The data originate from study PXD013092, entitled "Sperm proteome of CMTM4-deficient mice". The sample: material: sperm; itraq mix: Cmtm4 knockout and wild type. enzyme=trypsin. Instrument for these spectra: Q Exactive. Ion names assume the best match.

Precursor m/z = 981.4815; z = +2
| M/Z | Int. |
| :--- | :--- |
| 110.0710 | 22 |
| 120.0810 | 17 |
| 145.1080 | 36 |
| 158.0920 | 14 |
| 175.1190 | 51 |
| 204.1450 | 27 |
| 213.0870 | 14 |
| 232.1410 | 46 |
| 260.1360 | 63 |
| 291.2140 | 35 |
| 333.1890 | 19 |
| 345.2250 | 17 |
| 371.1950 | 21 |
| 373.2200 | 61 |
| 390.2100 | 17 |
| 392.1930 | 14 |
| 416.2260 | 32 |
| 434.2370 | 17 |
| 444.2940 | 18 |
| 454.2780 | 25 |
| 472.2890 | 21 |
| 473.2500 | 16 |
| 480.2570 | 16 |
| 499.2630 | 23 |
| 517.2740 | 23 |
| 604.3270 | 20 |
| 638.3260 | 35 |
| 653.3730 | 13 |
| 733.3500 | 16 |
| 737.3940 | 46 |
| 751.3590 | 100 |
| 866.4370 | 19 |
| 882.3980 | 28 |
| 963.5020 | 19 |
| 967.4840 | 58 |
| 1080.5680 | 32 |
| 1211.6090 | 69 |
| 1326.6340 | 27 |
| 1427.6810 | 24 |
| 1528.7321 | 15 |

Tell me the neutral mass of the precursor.
Result 1960.948 Da; calc: (m/z − 1.00728) × 2.

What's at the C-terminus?
R, that is, arginine.

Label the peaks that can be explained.
* 175.1190 = y1 +R
* 480.2570 = y4 +AFS
* 638.3260 = y6 +GT
* 737.3940 = y7 +V
* 866.4370 = y8 +E
* 967.4840 = y9 +T
* 1080.5680 = y10 +I
* 1211.6090 = y11 +M
* 1326.6340 = y12 +D
* 1427.6810 = y13 +T
* 1528.7321 = y14 +T
* 232.1410 = b1 +[iTRAQ4plex]-S
* 333.1890 = b2 +T
* 434.2370 = b3 +T
* 751.3590 = b6 +TTD
* 882.3980 = b7 +M
* 158.0920 = y1-NH3
* 392.1930 = y3-NH3
* 416.2260 = b3-H2O
* 517.2740 = b4-H2O
* 733.3500 = b6-H2O
* 204.1450 = a1
* 120.0810 = Imm-F
* 145.1080 = whole tag

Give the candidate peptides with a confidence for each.
[iTRAQ4plex]-STTTTDMITEVGTAFSR
Confidence: 99%